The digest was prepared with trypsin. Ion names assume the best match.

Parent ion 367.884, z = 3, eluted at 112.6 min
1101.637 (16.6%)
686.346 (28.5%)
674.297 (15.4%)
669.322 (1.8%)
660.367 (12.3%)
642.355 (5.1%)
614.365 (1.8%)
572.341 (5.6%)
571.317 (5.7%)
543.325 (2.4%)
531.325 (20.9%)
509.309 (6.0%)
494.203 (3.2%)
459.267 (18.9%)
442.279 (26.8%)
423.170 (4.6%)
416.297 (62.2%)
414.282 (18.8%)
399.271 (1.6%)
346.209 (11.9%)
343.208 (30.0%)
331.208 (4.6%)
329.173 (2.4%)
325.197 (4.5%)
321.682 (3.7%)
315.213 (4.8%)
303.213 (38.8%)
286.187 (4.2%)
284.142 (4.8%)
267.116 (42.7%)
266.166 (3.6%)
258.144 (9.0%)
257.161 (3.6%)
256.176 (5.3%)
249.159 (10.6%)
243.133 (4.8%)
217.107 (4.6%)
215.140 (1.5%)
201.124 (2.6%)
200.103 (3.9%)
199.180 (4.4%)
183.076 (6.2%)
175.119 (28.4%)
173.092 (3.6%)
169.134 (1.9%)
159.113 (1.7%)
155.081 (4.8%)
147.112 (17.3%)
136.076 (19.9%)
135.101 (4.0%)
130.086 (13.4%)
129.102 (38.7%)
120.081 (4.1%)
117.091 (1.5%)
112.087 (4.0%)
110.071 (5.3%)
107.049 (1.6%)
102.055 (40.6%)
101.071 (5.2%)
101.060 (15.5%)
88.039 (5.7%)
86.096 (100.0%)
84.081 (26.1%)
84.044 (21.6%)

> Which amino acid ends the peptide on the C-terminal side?
R = arginine.

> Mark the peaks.
y1 +R	175.12
y2 +K	303.21
y3 +I	416.30
y4 +D	531.33
y4++	266.17
y5 +E	660.37
b2 +RV	256.18
b3 +S	343.21
b4 +V	442.28
b5 +E	571.32
b6 +D	686.35
y2-NH3	286.19
y3-NH3	399.27
y4-H2O++	257.16
y5-H2O	642.36
y5-H2O++	321.68
b2-NH3++	120.08
b3-H2O	325.20
b6-NH3	669.32
a3	315.21
a4	414.28
a5	543.33
precursor	1101.64
E-H2O immonium	84.04
K-NH3 immonium	84.08
L/I immonium	86.10
D immonium	88.04
E immonium	102.06
R-NH3 immonium	112.09

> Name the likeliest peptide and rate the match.
RVSVEDIKR [0.99]

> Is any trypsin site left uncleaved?
Uncut after R1 and K8; total 2.

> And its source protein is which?
Acriflavin resistance protein (B0X41_04870, A0AB36KC38, Helicobacter pylori), residues 759 to 767; number of other genes with the same peptide: 28.

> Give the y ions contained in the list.
y1, y2, y3, y4 and y5.